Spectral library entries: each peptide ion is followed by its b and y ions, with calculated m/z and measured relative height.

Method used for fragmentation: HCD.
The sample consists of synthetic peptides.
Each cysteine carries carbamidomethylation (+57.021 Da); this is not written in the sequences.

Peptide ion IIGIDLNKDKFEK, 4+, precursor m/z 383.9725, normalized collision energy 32
147.113=0.729 y1
212.116=0.018 y3 2+
227.175=0.193 b2
276.155=0.283 y2
284.197=0.077 b3
333.676=0.016 y5 2+
397.724=0.088 y6 2+
417.231=0.053 y10 3+
423.224=0.401 y3
454.745=0.439 y7 2+
511.287=0.394 y8 2+
551.319=0.381 y4
568.801=1.000 y9 2+
625.343=0.079 y10 2+
653.854=0.428 y11 2+
666.346=0.504 y5
794.441=0.349 y6
908.484=0.449 y7
1021.568=0.093 y8
1136.595=0.181 y9

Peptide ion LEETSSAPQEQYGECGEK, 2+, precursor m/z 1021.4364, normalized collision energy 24
147.113=0.021 y1
243.134=0.122 b2
276.155=0.011 y2
333.177=0.042 y3
372.177=0.076 b3
473.224=0.077 b4
493.208=0.079 y4
560.256=0.036 b5
622.250=0.023 y5
647.288=0.048 b6
662.777=0.091 y11 2+
679.272=0.161 y6
698.296=0.024 y12 2+
718.325=0.183 b7
741.812=0.011 y13 2+
785.328=0.012 y14 2+
835.852=0.037 y15 2+
842.335=0.116 y7
900.373=0.044 y16 2+
943.437=0.014 b9
970.393=0.075 y8
1072.479=0.019 b10
1099.436=0.069 y9
1200.538=0.024 b11
1227.495=0.013 y10
1324.547=1.000 y11
1363.601=0.016 b12
1395.584=0.151 y12
1482.617=0.096 y13
1569.649=0.057 y14
1670.696=0.021 y15

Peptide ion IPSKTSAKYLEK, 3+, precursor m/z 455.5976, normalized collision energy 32
147.113=0.216 y1
211.144=0.033 b2
276.155=0.104 y2
276.655=0.007 y4 2+
340.703=0.016 y5 2+
343.198=0.003 b7 2+
376.221=0.007 y6 2+
389.239=0.080 y3
407.245=0.006 b8 2+
419.737=0.009 y7 2+
470.261=0.052 y8 2+
488.777=0.043 b9 2+
534.308=0.209 y9 2+
552.303=0.173 y4
577.824=0.476 y10 2+
609.840=0.005 b11 2+
626.351=1.000 y11 2+
680.398=0.046 y5
685.388=0.004 b7
751.435=0.050 y6
813.483=0.004 b8
838.467=0.143 y7
939.515=0.275 y8
976.546=0.041 b9
1067.609=0.051 y9
1154.642=0.056 y10

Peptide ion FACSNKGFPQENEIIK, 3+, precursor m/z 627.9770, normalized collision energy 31
147.113=0.390 y1
219.113=0.441 b2
260.197=0.269 y2
373.208=0.022 y6 2+
373.281=0.090 y3
379.143=0.163 b3
383.171=0.028 b7 2+
485.764=0.640 y8 2+
502.324=0.040 y4
559.298=0.030 y9 2+
580.218=0.031 b5
616.366=0.138 y5
651.856=0.129 y11 2+
708.878=0.066 y12 2+
745.409=0.291 y6
752.394=0.313 y13 2+
755.325=0.054 b13 2+
765.335=0.323 b7
832.409=0.742 y14 2+
867.928=0.449 y15 2+
873.468=0.238 y7
912.403=0.234 b8
970.520=1.000 y8
1117.589=0.110 y9
1174.610=0.332 y10
1302.705=0.031 y11

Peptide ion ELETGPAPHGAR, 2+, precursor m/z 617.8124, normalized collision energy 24
175.119=0.039 y1
243.134=0.263 b2
303.178=0.192 y3
353.193=0.093 y7 2+
372.177=0.213 b3
381.704=0.119 y8 2+
432.228=0.537 y9 2+
473.224=0.116 b4
496.749=0.583 y10 2+
530.246=0.172 b5
537.289=0.671 y5
553.291=0.165 y11 2+
608.326=0.379 y6
698.336=0.153 b7
705.379=1.000 y7
762.401=0.893 y8
863.448=0.736 y9
932.447=0.134 b9
992.491=0.404 y10

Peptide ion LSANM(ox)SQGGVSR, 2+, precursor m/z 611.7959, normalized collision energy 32
175.119=0.199 y1
201.123=0.242 b2
262.151=0.271 y2
386.203=0.109 b4
475.262=0.615 y5
476.219=0.259 y9 2+
511.738=0.187 y10 2+
555.254=0.157 y11 2+
603.321=0.397 y6
690.353=1.000 y7
837.388=0.344 y8
951.431=0.282 y9
1022.468=0.235 y10
1109.500=0.124 y11

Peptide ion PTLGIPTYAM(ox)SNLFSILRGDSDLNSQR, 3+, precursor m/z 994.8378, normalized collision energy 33
175.119=0.115 y1
199.108=0.333 b2
303.178=0.023 y2
312.192=0.143 b3
369.213=1.000 b4
390.210=0.023 y3
482.297=0.225 b5
617.337=0.310 y5
730.876=0.043 y13 2+
819.396=0.215 y7
917.974=0.034 y16 2+
961.490=0.101 y17 2+
991.444=0.062 y9
1035.008=0.053 y18 2+
1070.526=0.083 y19 2+
1152.058=0.062 y20 2+
1202.582=0.069 y21 2+
1251.108=0.965 y22 2+
1307.650=0.035 y23 2+
1336.161=0.063 y24 2+
1392.703=0.035 y25 2+